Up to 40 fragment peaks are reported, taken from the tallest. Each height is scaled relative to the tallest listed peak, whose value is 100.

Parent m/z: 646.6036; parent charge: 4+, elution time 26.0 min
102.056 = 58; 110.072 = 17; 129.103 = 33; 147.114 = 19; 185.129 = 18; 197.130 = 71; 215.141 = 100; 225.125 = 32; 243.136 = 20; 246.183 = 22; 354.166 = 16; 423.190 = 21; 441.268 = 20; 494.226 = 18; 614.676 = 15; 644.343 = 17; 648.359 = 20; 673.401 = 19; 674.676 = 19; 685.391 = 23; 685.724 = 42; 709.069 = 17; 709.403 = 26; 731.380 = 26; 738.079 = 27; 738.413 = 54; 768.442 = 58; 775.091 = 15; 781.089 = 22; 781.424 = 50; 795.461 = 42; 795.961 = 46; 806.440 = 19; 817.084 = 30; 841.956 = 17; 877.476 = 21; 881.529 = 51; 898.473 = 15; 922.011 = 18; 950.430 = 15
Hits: {"EIESALVDHPAVAEAAVIGKAHEVK": "probable, 90%"}
Modifications: none
Molecular formula: C114H187N31O37
Calculated monoisotopic mass: 2582.3704 Da
Backbone bonds with an ion: 10 of 24
Protein match: Acetyl-coenzyme A synthetase (acsA, A0A1M6ANU2)
Protein positions: 534-558
Measured neutral mass: 2582.385 Da
Specificity: one end was not made by the enzyme
Residues the ladder does not order: E1-I2, L6-V7, D8-H9, P10-V17, G19-E23
Peak assignments:
a_1 102.056
immonium H 110.072
y_1-H2O 129.103
y_1 147.114
internal AL 185.129
a_2 215.141
b_2-H2O 225.125
b_2 243.136
y_2 246.183
b_3-H2O 354.166
y_8++ 441.268
y_18+++ 614.676
y_20+++ 685.391
y_20+++ 13C 685.724
y_21+++ 709.069
y_21+++ 13C 709.403
y_22+++ 738.079
y_15-NH3++ 738.413
y_7 768.442
y_23+++ 781.089
y_23+++ 13C 781.424
y_16++ 795.461
y_16++ 13C 795.961
y_8 881.529

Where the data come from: The sample material stems from Desulfofundulus sp. TPOSR. Conditions of this sample: strain: TPOSR (DSM 110707); genome: GCF_011393055.1; material: cells; treatment: methanol (20 mM) as electron donor; time: mid-exponential phase. The enzyme used for digestion was trypsin. Instrument: Orbitrap Exploris 480, HCD.